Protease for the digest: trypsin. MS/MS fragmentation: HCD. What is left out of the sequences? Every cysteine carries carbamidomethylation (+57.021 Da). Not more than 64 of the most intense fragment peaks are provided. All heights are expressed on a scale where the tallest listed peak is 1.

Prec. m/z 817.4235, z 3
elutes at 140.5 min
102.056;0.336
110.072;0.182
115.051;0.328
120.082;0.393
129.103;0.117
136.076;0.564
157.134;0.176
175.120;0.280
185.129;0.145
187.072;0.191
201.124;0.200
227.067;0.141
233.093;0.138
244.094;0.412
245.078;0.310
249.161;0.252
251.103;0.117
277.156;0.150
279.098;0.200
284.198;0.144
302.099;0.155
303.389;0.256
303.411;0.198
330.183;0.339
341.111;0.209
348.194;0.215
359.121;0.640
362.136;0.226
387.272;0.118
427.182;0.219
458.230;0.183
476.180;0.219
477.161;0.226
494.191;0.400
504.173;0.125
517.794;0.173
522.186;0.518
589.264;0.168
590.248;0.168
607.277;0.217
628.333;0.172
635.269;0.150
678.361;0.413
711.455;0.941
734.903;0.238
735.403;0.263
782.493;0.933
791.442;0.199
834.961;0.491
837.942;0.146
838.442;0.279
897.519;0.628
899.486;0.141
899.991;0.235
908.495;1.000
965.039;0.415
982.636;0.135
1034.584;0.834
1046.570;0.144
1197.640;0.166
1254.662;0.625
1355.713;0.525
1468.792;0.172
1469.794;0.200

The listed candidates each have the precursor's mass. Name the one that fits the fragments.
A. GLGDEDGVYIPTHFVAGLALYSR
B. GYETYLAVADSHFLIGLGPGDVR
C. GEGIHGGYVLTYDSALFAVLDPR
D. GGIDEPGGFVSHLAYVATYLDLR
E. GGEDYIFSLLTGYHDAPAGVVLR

Choose E, GGEDYIFSLLTGYHDAPAGVVLR. Matched b and y fragment ions: 1 for A, 1 for B, 3 for C, 2 for D and 23 for E.

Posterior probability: 0.99
Fragment matches: y1 175.12 | y3 387.27 | y7 711.46 | y8 782.49 | y9 897.52 | y10 1034.58 | y10^2+ 517.79 | y11 1197.64 | y12 1254.66 | y13 1355.71 | y13^2+ 678.36 | y14 1468.79 | y14^2+ 734.90 | y15^2+ 791.44 | y16^2+ 834.96 | y17^2+ 908.50 | y18^2+ 965.04 | y19^2+ 1046.57 | b2 115.05 | b3 244.09 | b4 359.12 | b5 522.19 | b6 635.27 | y17-H2O^2+ 899.49 | y17-NH3^2+ 899.99 | b4-H2O 341.11 | b5-H2O 504.17 | a5 494.19 | a6 607.28 | GE internal 187.07 | SL internal 201.12 | ED-H2O internal 227.07 | ED internal 245.08 | YI-CO internal 249.16 | DY-CO internal 251.10 | YI internal 277.16 | DY internal 279.10 | GED internal 302.10 | IFS-H2O internal 330.18 | IFS internal 348.19 | immonium E 102.06 | immonium H 110.07 | immonium F 120.08 | immonium Y 136.08 | y14^2+ 13C 735.40 | y14 13C 1469.79